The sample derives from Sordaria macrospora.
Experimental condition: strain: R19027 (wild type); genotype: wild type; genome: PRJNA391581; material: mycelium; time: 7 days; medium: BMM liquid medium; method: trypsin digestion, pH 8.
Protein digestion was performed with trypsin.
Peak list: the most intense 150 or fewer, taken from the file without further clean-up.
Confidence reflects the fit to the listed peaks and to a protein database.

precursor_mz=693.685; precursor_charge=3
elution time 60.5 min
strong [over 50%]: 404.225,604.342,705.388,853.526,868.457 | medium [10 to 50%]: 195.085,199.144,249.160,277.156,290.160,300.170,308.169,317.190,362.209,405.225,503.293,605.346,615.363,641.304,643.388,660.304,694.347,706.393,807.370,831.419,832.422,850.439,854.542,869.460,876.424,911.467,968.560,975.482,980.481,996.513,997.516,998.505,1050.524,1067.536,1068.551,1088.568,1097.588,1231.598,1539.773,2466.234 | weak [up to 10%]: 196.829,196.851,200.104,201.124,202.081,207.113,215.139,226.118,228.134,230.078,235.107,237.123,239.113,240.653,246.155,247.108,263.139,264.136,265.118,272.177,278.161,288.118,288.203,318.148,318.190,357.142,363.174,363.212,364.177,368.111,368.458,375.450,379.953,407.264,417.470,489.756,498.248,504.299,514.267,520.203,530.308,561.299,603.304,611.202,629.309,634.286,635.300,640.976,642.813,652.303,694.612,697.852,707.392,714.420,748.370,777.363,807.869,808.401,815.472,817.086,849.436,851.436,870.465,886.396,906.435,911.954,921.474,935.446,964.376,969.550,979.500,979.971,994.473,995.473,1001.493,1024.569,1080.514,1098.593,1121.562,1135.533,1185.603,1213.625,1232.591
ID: VVYLSDATYAQYTTVSAAR (secure)
Calculated mass: 2078.0320 Da
Intensity explained: 48%
Cleavages seen: 11 of 18
Organism: Sordaria macrospora
Measured neutral mass: 2078.033 Da
Order not fixed by the main ion series: L4-T8, Y9-A10, A18-R19
Ion assignments:
ion	m/z
y7	705.388
y8	868.457
y6	604.342
y4	404.225
b2	199.144
y8 M+1	869.460
y9	996.513
y5	503.293
y7 M+1	706.393
y3-NH3	300.170
b3	362.209
y3	317.190
b8-H2O	831.419
y9 M+1	997.516
YL-CO internal	249.160
y6 M+1	605.346
y8-H2O	850.439
b8-H2O M+1	832.422
y10-NH3	1050.524
YL internal	277.156
TY-H2O internal	247.108
AQ internal	200.104
TY-CO internal	237.123
y7 M+2	707.392
VY internal	263.139
y2	246.155
b8	849.436
TY internal	265.118
LS internal	201.124
YA internal	235.107
y9-H2O^2+	489.756
YA-CO internal	207.113
y8-H2O M+1	851.436
DAT internal	288.118
y8 M+2	870.465
y3 M+1	318.190
y5 M+1	504.299
b3 M+1	363.212
YL internal M+1	278.161
Likely co-fragmented peptide: HGLPPIVTHNMLNDHEDPILNQIR (4+, m/z 694.11): y2 288.203, b4 405.225, y4 530.308, b6 615.363, y5 643.388, b8 815.472, y7 853.526, y9 1097.588, b14 1539.773